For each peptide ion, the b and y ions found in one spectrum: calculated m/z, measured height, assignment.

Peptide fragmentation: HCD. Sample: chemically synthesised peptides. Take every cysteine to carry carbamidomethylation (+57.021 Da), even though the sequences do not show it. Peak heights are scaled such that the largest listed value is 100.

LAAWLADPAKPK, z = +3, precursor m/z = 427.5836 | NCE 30
{147.1128, 34%} (y1)
{185.1284, 49%} (b2)
{244.1656, 38%} (y2)
{256.1656, 14%} (b3)
{270.6788, 41%} (y5^2)
{328.1923, 4%} (y6^2)
{363.7109, 3%} (y7^2)
{372.2605, 9%} (y3)
{420.2529, 8%} (y8^2)
{442.2449, 22%} (b4)
{443.2976, 11%} (y4)
{513.2925, 13%} (y9^2)
{540.3504, 100%} (y5)
{548.8111, 6%} (y10^2)
{555.3289, 10%} (b5)
{584.3297, 5%} (y11^2)
{655.3774, 25%} (y6)
{726.4145, 50%} (y7)
{839.4985, 38%} (y8)

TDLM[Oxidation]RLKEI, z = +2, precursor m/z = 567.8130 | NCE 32
{132.1019, 21%} (y1)
{217.0819, 92%} (b2)
{261.1445, 11%} (y2)
{330.1660, 20%} (b3)
{389.2395, 27%} (y3)
{403.2336, 10%} (y6^2)
{437.7444, 27%} (b7^2)
{459.7757, 61%} (y7^2)
{477.2014, 5%} (b4)
{502.2657, 100%} (b8^2)
{517.2892, 21%} (y8^2)
{633.3025, 33%} (b5)
{658.4246, 55%} (y5)
{746.3865, 38%} (b6)
{805.4600, 42%} (y6)
{874.4815, 52%} (b7)
{918.5441, 35%} (y7)
{1003.5241, 12%} (b8)
{1033.5710, 14%} (y8)

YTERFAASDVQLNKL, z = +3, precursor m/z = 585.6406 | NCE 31
{132.1019, 12%} (y1)
{260.1969, 42%} (y2)
{265.1183, 25%} (b2)
{275.6346, 1%} (b4^2)
{308.1949, 6%} (y5^2)
{349.1689, 3%} (b5^2)
{357.7291, 11%} (y6^2)
{374.2398, 49%} (y3)
{384.6874, 16%} (b6^2)
{420.2060, 13%} (b7^2)
{463.7220, 5%} (b8^2)
{487.3239, 62%} (y4)
{521.2354, 43%} (b9^2)
{550.2620, 10%} (b4)
{570.7697, 8%} (b10^2)
{615.3824, 62%} (y5)
{634.7990, 6%} (b11^2)
{681.3804, 6%} (y12^2)
{691.3409, 3%} (b12^2)
{697.3304, 10%} (b5)
{714.4509, 21%} (y6)
{745.9017, 28%} (y13^2)
{768.3675, 38%} (b6)
{796.4255, 33%} (y14^2)
{829.4778, 14%} (y7)
{839.4046, 42%} (b7)
{916.5098, 19%} (y8)
{926.4366, 14%} (b8)
{987.5469, 7%} (y9)
{1041.4636, 100%} (b9)
{1140.5320, 18%} (b10)
{1268.5906, 8%} (b11)

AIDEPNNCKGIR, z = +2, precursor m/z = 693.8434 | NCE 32
{175.1190, 11%} (y1)
{185.1284, 25%} (b2)
{288.2030, 2%} (y2)
{300.1554, 34%} (b3)
{345.2245, 15%} (y3)
{429.1980, 6%} (b4)
{431.2216, 4%} (y7^2)
{473.3195, 5%} (y4)
{479.7480, 77%} (y8^2)
{544.2693, 10%} (y9^2)
{601.7828, 18%} (y10^2)
{633.3501, 5%} (y5)
{658.3248, 4%} (y11^2)
{747.3930, 9%} (y6)
{861.4360, 12%} (y7)
{958.4887, 100%} (y8)
{1087.5312, 14%} (y9)
{1202.5582, 40%} (y10)
{1212.5677, 2%} (b11)

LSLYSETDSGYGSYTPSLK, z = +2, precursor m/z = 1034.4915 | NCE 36
{147.1128, 7%} (y1)
{201.1234, 24%} (b2)
{260.1969, 13%} (y2)
{314.2074, 6%} (b3)
{347.2289, 10%} (y3)
{444.2816, 100%} (y4)
{545.3293, 26%} (y5)
{708.3926, 7%} (y6)
{795.4247, 5%} (y7)
{852.4462, 24%} (y8)
{1015.5095, 8%} (y9)
{1072.5310, 12%} (y10)
{1159.5630, 16%} (y11)
{1274.5900, 8%} (y12)
{1375.6376, 10%} (y13)
{1504.6802, 2%} (y14)
{1591.7123, 6%} (y15)

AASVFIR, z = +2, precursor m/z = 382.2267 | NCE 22
{143.0815, 32%} (b2)
{175.1190, 4%} (y1)
{230.1135, 7%} (b3)
{267.6736, 2%} (y4^2)
{288.2030, 5%} (y2)
{346.7081, 2%} (y6^2)
{435.2714, 60%} (y3)
{534.3398, 19%} (y4)
{621.3719, 100%} (y5)
{692.4090, 10%} (y6)

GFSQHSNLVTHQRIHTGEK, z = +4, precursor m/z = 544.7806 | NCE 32
{147.1128, 33%} (y1)
{205.0972, 20%} (b2)
{333.1768, 16%} (y3)
{369.2002, 6%} (y9^3)
{402.8828, 9%} (y10^3)
{434.2245, 22%} (y4)
{436.2065, 8%} (b8^2)
{473.6003, 5%} (y12^3)
{484.7672, 9%} (y8^2)
{498.2516, 6%} (b13^3)
{536.2645, 12%} (b10^2)
{553.2967, 27%} (y9^2)
{557.2466, 6%} (b5)
{571.2834, 8%} (y5)
{586.3116, 78%} (y15^3)
{603.8206, 100%} (y10^2)
{615.3152, 6%} (b16^3)
{634.3223, 8%} (b17^3)
{653.3547, 42%} (y11^2)
{658.0084, 84%} (y17^3)
{677.3365, 8%} (b18^3)
{709.8968, 14%} (y12^2)
{758.3217, 11%} (b7)
{766.9182, 17%} (y13^2)
{803.4158, 17%} (b14^2)
{810.4343, 59%} (y14^2)
{840.4686, 6%} (y7)
{871.4057, 23%} (b8)
{878.9637, 45%} (y15^2)
{968.5272, 12%} (y8)
{1105.5861, 6%} (y9)

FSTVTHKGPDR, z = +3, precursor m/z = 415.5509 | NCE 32
{175.1190, 44%} (y1)
{235.1077, 14%} (b2)
{286.6612, 4%} (y5^2)
{355.1906, 44%} (y6^2)
{387.1987, 11%} (y3)
{405.7145, 49%} (y7^2)
{444.2201, 100%} (y4)
{455.2487, 21%} (y8^2)
{505.7725, 36%} (y9^2)
{549.2885, 67%} (y10^2)
{572.3151, 72%} (y5)
{709.3740, 37%} (y6)
{810.4217, 43%} (y7)
{909.4901, 7%} (y8)

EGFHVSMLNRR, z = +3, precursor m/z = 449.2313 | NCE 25
{388.7134, 45%} (y6^2)
{438.2476, 100%} (y7^2)
{506.7771, 64%} (y8^2)
{580.3113, 18%} (y9^2)
{608.8220, 18%} (y10^2)

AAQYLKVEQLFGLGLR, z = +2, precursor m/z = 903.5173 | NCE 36
{136.0737, 7%} (imm(Y))
{143.0815, 18%} (b2)
{175.1190, 16%} (y1)
{271.1401, 83%} (b3)
{345.2245, 8%} (y3)
{434.2034, 36%} (b4)
{458.3085, 4%} (y4)
{515.3300, 15%} (y5)
{547.2875, 11%} (b5)
{630.3771, 9%} (y11^2)
{662.3984, 23%} (y6)
{675.3824, 1%} (b6)
{686.9192, 3%} (y12^2)
{768.4509, 1%} (y13^2)
{774.4509, 9%} (b7)
{775.4825, 20%} (y7)
{903.5411, 54%} (y8)
{1032.5836, 82%} (y9)
{1131.6521, 100%} (y10)
{1259.7471, 77%} (y11)
{1372.8311, 32%} (y12)
{1535.8944, 12%} (y13)

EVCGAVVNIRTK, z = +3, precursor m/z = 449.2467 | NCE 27
{147.1128, 2%} (y1)
{229.1183, 5%} (b2)
{248.1605, 2%} (y2)
{316.1979, 4%} (y5^2)
{365.7321, 19%} (y6^2)
{404.2616, 7%} (y3)
{415.2664, 24%} (y7^2)
{450.7849, 14%} (y8^2)
{479.2956, 90%} (y9^2)
{517.2075, 2%} (b5)
{517.3456, 8%} (y4)
{559.3110, 100%} (y10^2)
{608.8452, 3%} (y11^2)
{616.2759, 1%} (b6)
{631.3886, 37%} (y5)
{730.4570, 34%} (y6)
{829.5254, 12%} (y7)
{900.5625, 4%} (y8)
{957.5840, 2%} (y9)